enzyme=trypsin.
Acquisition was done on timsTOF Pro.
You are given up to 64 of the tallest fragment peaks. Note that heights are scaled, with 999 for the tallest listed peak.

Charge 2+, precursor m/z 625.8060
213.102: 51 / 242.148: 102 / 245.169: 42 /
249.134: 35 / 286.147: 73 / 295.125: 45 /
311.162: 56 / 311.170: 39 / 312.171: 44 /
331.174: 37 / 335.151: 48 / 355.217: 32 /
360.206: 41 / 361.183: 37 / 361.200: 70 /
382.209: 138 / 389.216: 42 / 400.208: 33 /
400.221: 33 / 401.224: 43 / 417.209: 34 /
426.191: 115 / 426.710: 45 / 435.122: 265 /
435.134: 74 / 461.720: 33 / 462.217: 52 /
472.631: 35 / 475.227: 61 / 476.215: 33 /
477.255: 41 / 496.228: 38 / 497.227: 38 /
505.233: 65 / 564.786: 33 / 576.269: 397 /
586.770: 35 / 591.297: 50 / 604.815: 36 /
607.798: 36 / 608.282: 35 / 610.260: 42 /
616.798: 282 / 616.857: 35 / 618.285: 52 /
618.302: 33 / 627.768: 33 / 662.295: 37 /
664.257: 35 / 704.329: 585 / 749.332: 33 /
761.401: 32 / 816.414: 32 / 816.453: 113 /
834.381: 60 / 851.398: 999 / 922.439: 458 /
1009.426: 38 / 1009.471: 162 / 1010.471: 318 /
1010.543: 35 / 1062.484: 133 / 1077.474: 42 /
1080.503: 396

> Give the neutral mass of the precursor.
Subtract 1.00728 from the m/z and multiply the result by 2: 1249.597 Da.

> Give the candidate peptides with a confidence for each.
AVASAFQTDQGR
Match probability: 99%

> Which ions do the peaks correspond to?
242.15 b3; 311.17 b4-H2O; 360.21 y3; 382.21 b5-H2O; 400.22 b5; 461.72 y8^2; 475.23 y4; 496.23 y9-H2O^2; 505.23 y9^2; 576.27 y5; 616.80 p-H2O^2; 704.33 y6; 834.38 y7-NH3; 851.40 y7; 922.44 y8; 1009.47 y9; 1062.48 y10-H2O; 1080.50 y10

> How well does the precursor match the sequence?
Theoretical m/z = 625.8098, thus error = -6.1 ppm.

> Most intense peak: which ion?
The peak at m/z 851.398 belongs to y7, i.e. the last 7 residues (FQTDQGR), charge 1+.

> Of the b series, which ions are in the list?
b3 and b5.